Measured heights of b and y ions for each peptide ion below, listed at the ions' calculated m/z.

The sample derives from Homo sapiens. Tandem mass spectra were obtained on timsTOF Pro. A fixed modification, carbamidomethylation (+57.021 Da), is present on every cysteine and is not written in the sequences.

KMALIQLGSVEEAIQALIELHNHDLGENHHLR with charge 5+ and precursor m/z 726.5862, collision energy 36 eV
343.207 879 b(6)++ | 425.262 581 y(3) | 444.264 313 b(4) | 488.260 403 y(8)++ | 557.348 805 b(5) | 685.407 485 b(6) | 796.395 656 y(13)++ | 798.491 447 b(7) | 855.512 403 b(8) | 860.917 447 y(14)++
862.428 350 y(7) | 917.459 999 y(15)++ | 942.544 268 b(9) | 974.001 388 y(16)++ | 975.512 597 y(8) | 1009.519 783 y(17)++ | 1041.613 656 b(10) | 1073.549 597 y(18)++ | 1165.609 239 y(20)++ | 1227.598 350 y(10)

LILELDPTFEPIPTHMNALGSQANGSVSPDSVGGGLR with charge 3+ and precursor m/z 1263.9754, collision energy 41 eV
402.246 782 y(4) | 459.267 554 y(5) | 697.413 999 b(6) | 857.448 912 y(9) | 944.480 771 y(10) | 1042.582 510 b(9) | 1043.548 228 y(11) | 1073.566 597 b(19)++ | 1205.082 554 y(25)++ | 1301.644 271 y(14)

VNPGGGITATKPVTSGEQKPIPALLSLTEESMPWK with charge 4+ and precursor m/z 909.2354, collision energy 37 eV
430.245 158 y(3) | 504.229 571 y(8)++ | 561.285 743 y(4) | 648.317 383 y(5) | 717.371 999 y(12)++ | 777.360 804 y(6) | 906.403 503 y(7) | 1007.450 383 y(8) | 1171.109 68 y(21)++ | 1207.566 563 y(10)
1601.824 533 y(14)

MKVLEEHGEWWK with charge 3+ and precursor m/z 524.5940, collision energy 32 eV
359.211 999 b(3) | 550.743 532 y(8)++ | 705.336 532 y(5) | 842.394 726 y(6) | 1213.564 558 y(9)

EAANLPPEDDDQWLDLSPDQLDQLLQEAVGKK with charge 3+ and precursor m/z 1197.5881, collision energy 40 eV
386.167 507 b(4) | 431.298 382 y(4) | 499.251 851 b(5) | 596.304 913 b(6) | 631.377 382 y(6) | 822.399 172 b(8) | 841.460 476 y(15)++ | 884.976 999 y(16)++ | 1546.757 546 y(27)++